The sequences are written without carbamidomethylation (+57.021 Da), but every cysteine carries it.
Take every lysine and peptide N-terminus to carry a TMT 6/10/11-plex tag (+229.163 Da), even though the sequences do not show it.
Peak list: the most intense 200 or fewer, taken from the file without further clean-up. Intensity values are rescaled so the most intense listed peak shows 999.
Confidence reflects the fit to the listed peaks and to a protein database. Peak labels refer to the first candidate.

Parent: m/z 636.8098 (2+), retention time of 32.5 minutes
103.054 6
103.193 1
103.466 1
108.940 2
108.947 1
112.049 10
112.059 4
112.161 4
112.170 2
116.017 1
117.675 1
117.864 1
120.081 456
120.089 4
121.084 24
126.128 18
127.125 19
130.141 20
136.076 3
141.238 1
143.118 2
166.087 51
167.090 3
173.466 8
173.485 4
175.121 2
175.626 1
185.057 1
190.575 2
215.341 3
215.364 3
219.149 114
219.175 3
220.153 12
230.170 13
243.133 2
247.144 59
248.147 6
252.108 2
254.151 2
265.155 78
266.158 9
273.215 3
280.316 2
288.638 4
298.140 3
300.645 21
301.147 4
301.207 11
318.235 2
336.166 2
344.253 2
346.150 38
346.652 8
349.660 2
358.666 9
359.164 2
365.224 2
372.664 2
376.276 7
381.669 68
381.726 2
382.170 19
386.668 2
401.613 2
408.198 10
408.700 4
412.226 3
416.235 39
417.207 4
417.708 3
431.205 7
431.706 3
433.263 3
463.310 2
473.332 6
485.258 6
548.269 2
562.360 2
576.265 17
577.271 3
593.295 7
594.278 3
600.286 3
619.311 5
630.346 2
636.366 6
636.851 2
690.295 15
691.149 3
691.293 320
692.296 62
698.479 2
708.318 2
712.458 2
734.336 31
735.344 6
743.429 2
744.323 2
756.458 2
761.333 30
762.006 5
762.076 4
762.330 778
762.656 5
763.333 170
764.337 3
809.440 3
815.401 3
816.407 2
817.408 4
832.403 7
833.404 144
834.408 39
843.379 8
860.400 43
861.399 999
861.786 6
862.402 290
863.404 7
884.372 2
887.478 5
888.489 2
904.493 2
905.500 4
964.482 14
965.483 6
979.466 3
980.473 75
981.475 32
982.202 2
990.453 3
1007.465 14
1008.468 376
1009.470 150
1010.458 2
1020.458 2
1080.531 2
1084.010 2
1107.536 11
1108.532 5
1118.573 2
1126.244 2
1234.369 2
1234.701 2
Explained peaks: y1 at 166.087, y2 at 265.155, y3 at 412.226, b1 at 301.207, b2 at 416.235, b3 at 576.265, b4 at 691.293, b5 at 762.330, b6 at 861.399, b7 at 1008.468, b8 at 1107.536, y2-H2O at 247.144, b5-H2O at 744.323, b7-H2O at 990.453, a1 at 273.215, a3 at 548.269, a5 at 734.336, a6 at 833.404, a7 at 980.473, immonium F at 120.081, intact tag at 230.170, reporter ion at 126.128, reporter ion at 127.125, reporter ion at 130.141, immonium F isotope at 121.084, y1 isotope at 167.090, y2-H2O isotope at 248.147, y2 isotope at 266.158, b3 isotope at 577.271, b4 isotope at 692.296, a5 isotope at 735.344, b5 isotope at 763.333, b5 2nd isotope at 764.337, a6 isotope at 834.408, b6 isotope at 862.402, b6 2nd isotope at 863.404, a7 isotope at 981.475, b7 isotope at 1009.470, b8 isotope at 1108.532
Top candidate: ADCDAVFVF
Confidence: 0.99
Elemental formula: C55[13C]4H86N11[15N]O17S
Calculated mass: 1271.6059 Da
Error: -0.7 ppm
Share of listed intensity explained: 86%
Bond coverage: 8 of 8
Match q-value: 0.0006
Order not shown by the fragments: none

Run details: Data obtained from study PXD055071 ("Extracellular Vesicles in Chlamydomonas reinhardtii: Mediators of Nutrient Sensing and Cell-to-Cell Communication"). The biological source of the sample is Chlamydomonas reinhardtii. Experimental condition: material: extracellular vesicles from culture medium. The proteins had been digested by trypsin. MS/MS on Orbitrap Fusion, fragmentation by HCD.